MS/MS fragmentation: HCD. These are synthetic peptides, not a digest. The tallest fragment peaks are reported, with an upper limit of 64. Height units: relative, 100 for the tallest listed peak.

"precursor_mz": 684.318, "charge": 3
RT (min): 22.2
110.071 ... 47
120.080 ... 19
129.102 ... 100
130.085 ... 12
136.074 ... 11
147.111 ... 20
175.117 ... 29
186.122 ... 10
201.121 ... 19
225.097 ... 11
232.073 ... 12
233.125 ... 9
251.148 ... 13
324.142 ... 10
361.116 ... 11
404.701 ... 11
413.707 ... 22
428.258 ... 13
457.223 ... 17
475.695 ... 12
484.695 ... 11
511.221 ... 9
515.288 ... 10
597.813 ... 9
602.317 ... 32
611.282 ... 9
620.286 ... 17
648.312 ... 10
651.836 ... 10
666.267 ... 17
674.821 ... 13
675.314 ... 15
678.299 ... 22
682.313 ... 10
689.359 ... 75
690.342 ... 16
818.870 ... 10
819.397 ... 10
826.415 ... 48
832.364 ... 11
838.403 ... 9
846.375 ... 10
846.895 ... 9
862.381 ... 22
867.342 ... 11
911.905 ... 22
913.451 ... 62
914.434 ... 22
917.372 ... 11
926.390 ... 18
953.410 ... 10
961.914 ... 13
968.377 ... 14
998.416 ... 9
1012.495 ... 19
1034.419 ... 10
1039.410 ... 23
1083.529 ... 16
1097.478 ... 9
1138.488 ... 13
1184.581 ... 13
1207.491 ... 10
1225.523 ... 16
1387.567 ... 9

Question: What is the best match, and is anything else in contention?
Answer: KAC[+57.0215]AEC[+57.0215]FTAVSHSSSPGVR (high, 99%)

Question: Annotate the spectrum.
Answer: 175.12 is y1 +R, 428.26 is y4 +PGV, 515.29 is y5 +S, 602.32 is y6 +S, 689.36 is y7 +S, 826.42 is y8 +H, 413.71 is y8 2+, 913.45 is y9 +S, 457.22 is y9 2+, 1012.50 is y10 +V, 1083.53 is y11 +A, 1184.58 is y12 +T, 846.38 is y16 2+, 926.39 is y17 2+ +C[+57.0215], 961.91 is y18 2+ +A, 867.34 is b7, 968.38 is b8 +T, 484.70 is b8 2+, 1039.41 is b9 +A, 1138.49 is b10 +V, 1225.52 is b11 +S, 404.70 is y8-H2O 2+, 953.41 is y18-NH3 2+, 475.70 is b8-H2O 2+, 511.22 is b9-H2O 2+, 1207.49 is b11-H2O, 678.30 is prec-H2O 3+, 225.10 is int SH, 232.07 is int AC[+57.0215], 361.12 is int C[+57.0215]AE, 110.07 is immonium H, 120.08 is immonium F